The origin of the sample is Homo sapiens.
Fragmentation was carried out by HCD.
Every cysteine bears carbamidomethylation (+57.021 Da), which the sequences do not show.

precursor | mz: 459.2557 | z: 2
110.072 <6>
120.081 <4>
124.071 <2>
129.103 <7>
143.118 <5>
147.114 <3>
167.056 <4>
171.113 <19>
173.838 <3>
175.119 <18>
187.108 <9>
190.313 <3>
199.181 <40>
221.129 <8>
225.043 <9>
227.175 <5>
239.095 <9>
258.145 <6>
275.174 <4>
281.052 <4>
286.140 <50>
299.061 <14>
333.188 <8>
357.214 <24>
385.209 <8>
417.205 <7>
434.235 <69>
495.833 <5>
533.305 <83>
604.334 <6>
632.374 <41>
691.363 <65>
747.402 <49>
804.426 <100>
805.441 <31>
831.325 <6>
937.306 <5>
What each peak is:
- a2+, 143.118
- b2+, 171.113
- y1+, 175.119
- a3+, 258.145
- b3+, 286.140
- y3+, 333.188
- a4+, 357.214
- b4+, 385.209
- y4+, 434.235
- y5+, 533.305
- y6+, 632.374
- y7+, 747.402
- y8+, 804.426
Candidates, best first:
1) LGDVVTGTR (prob. 99%)
Chemical formula: C38H68N12O14
Monoisotopic mass: 916.4978 Da
Explained intensity: 65%
Backbone bonds with an ion: 7 of 8
Organism: Homo sapiens
Measured neutral mass: 916.497 Da
Residues the ladder does not order: G7-T8